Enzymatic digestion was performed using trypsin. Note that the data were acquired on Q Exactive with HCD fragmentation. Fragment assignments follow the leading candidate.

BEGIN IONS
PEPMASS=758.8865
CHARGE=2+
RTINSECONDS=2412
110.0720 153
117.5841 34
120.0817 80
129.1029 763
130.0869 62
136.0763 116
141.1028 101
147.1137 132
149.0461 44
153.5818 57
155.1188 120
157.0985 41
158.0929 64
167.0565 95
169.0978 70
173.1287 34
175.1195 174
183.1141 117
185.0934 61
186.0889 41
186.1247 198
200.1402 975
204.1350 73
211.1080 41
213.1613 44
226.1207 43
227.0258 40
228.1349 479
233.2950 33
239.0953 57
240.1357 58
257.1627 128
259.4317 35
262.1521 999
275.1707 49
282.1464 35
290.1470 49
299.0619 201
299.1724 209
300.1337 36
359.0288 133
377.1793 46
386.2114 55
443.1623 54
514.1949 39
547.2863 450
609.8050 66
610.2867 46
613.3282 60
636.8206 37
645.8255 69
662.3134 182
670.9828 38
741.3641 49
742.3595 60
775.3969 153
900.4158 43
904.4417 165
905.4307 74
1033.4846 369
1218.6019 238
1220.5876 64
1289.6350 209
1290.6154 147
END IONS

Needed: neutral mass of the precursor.
The value is 1515.758 Da, the product of (m/z − 1.00728) and 2.

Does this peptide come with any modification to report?
The answer is no.

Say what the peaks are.
m/z 158.0929: y1-NH3
m/z 175.1195: y1
m/z 186.1247: int(GK)
m/z 200.1402: a2
m/z 211.1080: b2-NH3
m/z 228.1349: b2
m/z 257.1627: int(AGK)
m/z 262.1521: y2
m/z 282.1464: b3-NH3
m/z 299.1724: b3
m/z 377.1793: y3
m/z 547.2863: y5
m/z 609.8050: y11^2
m/z 613.3282: b6
m/z 662.3134: y6
m/z 775.3969: y7
m/z 904.4417: y8
m/z 1033.4846: y9
m/z 1218.6019: y11
m/z 1289.6350: y12

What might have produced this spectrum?
NIAGKEELDGIDSR
Match probability: 99%

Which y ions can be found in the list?
y1, y2, y3, y5, y6, y7, y8, y9, y11 and y12.

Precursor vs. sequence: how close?
Computed m/z 758.8837, giving +3.7 ppm error.

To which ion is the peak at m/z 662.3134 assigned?
The peak at m/z 662.3134 is y6: the last 6 residues (DGIDSR), charge 1+.